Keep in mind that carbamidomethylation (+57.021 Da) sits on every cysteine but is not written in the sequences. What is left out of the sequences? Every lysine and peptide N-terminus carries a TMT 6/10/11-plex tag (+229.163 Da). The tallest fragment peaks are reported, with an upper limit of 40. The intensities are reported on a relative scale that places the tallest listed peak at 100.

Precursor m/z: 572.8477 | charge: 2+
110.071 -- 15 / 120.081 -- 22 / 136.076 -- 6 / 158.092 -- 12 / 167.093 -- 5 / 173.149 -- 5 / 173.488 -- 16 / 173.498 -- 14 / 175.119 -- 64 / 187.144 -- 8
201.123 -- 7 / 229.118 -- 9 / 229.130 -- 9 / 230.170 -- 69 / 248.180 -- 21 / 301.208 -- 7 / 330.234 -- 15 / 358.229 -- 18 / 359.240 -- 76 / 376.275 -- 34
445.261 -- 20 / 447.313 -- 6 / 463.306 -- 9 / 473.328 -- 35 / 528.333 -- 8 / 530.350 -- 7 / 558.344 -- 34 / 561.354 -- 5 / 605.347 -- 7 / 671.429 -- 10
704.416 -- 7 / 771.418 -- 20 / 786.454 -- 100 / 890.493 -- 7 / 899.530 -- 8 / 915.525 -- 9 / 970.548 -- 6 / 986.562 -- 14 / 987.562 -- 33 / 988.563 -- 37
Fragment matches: 158.09: y1-NH3; 175.12: y1; 201.12: SL internal; 229.12: LD internal; 229.13: y2-NH3; 230.17: cleaved tag; 330.23: a1; 358.23: b1; 359.24: y3; 445.26: b2; 530.35: a3; 558.34: b3; 671.43: b4; 786.45: b5
Proposed sequence: QSLLDLAR
How sure: high, 99%
Alternative assignments: none close
Modified residues: only the fixed ones
Molecular formula: C47[13C]4H90N13[15N]O15
Mass error: -0.5 ppm
Matched intensity: 55%
Backbone bonds with an ion: 6 of 7
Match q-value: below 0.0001

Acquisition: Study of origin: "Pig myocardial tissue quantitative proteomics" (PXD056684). organism=Sus scrofa domesticus. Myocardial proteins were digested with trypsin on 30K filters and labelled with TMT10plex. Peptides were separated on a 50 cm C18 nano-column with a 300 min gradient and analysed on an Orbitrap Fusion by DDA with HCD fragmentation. Digested with trypsin. Instrument: Orbitrap Fusion (fragmentation by HCD).